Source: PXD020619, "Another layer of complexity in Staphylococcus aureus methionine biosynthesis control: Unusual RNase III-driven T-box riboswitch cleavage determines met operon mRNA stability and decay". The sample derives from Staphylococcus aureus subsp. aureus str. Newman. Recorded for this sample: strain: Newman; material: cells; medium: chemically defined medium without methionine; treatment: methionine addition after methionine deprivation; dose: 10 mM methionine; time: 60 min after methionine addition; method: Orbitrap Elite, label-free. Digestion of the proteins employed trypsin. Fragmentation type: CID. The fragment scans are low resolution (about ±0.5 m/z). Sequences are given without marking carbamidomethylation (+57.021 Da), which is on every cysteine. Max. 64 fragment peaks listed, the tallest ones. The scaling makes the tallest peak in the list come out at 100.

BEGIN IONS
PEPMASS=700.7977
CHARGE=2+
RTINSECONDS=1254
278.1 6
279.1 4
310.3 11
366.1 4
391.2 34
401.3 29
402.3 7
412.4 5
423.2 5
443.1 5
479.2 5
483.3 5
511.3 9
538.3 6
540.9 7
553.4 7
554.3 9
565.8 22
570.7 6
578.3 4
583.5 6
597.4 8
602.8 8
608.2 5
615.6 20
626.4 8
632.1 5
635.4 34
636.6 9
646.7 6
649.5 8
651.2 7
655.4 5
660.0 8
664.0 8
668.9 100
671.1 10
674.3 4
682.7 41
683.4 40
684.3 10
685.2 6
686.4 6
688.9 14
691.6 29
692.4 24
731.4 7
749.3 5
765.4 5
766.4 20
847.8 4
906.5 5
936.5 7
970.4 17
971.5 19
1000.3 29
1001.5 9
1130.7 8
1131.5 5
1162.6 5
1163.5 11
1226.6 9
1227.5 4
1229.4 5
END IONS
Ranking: {"GNVCGMM(+15.99)PHPER": "50%", "GNVCGM(+15.99)MPHPER": "45%"}
Protein: Phosphoribosylformylglycinamidine synthase subunit PurQ (purQ, P65904); Protein positions: 185-196; Species: Staphylococcus aureus
Peak assignments (first sequence):
401.3  y(3)
402.3  y(3) M+1
538.3  y(4)
565.8  y(9) 2+
615.6  y(10) 2+
635.4  y(5)
691.6  precursor-H2O 2+
749.3  b(7)-NH3
765.4  y(6)-NH3
766.4  b(7)
970.4  y(8)
1000.3  b(9)
1001.5  b(9) M+1
1226.6  b(11)
1227.5  b(11) M+1